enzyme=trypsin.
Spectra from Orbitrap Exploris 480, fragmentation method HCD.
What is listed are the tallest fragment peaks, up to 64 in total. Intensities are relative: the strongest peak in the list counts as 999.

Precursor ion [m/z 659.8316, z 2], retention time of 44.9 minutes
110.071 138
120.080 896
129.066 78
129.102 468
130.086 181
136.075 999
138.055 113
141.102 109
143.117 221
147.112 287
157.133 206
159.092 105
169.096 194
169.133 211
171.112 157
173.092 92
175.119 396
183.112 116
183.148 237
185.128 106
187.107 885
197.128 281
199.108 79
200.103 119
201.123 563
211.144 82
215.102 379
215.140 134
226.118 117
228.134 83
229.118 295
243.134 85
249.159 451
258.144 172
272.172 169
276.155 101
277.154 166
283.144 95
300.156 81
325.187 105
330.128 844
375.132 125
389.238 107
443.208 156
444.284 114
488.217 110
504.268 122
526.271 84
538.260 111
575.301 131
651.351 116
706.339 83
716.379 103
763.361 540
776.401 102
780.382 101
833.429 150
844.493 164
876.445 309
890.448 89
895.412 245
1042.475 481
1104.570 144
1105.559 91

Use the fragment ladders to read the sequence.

Precursor m/z 659.8316 at 2+ works out to 1317.649 Da neutral mass.

y ladder (C-terminus first), start = water + proton (19.018):
y1 147.112: +128.094 = K
y2 276.155: +129.043 = E
y3 389.238: +113.083 = L/I
y4 504.268: +115.030 = D
y5 575.301: +71.033 = A
y6 706.339: +131.038 = M
y7 763.361: +57.022 = G
y8 876.445: +113.084 = L/I
Subtract the last y ion from the whole peptide (MH+): 442.21 = a gap, not read here

Take a proton (1.007) as the start and read the b series from the N-terminus:
b2 215.102: +214.095 = a gap that may be D + V (this step gives no order)
b3 330.128: +115.026 = D
b4 443.208: +113.080 = L/I

What the steps support is [214.095 Da]DLLGMADLEK; they leave the rest open. L = Leu or Ile.

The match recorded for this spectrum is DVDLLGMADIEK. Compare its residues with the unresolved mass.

- DV: calculated 214.095, observed 214.095
Total: 1317.649 Da calculated, 1317.649 Da from the precursor.

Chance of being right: 0.99
Peaks accounted for:
147.11  y1
276.16  y2
389.24  y3
504.27  y4
575.30  y5
706.34  y6
763.36  y7
876.45  y8
215.10  b2
330.13  b3
443.21  b4
129.10  y1-H2O
130.09  y1-NH3
258.14  y2-H2O
187.11  a2
300.16  ADI internal
375.13  GMAD internal